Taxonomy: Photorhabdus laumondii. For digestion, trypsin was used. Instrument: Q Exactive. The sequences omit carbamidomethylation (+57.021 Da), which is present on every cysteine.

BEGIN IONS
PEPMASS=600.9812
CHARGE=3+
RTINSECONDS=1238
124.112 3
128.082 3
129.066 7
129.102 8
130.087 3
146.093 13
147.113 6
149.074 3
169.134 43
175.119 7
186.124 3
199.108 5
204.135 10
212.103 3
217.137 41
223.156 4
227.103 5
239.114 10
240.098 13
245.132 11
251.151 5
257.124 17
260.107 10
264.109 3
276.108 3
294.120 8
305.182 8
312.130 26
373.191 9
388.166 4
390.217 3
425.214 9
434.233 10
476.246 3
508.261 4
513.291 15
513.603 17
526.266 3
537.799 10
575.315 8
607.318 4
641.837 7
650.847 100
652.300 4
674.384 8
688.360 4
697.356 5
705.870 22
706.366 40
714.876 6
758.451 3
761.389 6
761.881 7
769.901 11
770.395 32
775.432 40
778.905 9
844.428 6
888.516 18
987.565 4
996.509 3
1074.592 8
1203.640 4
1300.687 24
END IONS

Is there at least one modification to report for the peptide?
None.

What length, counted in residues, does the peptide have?
Number of residues: 16.

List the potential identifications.
1) LMQQPESTQRPSLTGK (prob. 0.99)

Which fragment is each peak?
y1 = 147.113, y2 = 204.135, y3 = 305.182, y7 = 758.451, y9 = 987.565, y10 = 1074.592, y10++ = 537.799, y11 = 1203.640, y12 = 1300.687, y12++ = 650.847, y13++ = 714.876, y14++ = 778.905, y15++ = 844.428, b2 = 245.132, b3 = 373.191, y1-H2O = 129.102, y1-NH3 = 130.087, y2-H2O = 186.124, y12-H2O++ = 641.837, y13-H2O++ = 705.870, y13-NH3++ = 706.366, y14-H2O++ = 769.901, y14-NH3++ = 770.395, a2 = 217.137, internal-PE-CO = 199.108, internal-PE = 227.103, internal-QQ = 257.124, internal-MQ = 260.107, internal-MQQ = 388.166

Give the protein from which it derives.
Shikimate kinase 2 (aroL, Q7N7B0), residues 111 to 126.

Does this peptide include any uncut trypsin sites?
None.

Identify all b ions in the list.
b2 and b3.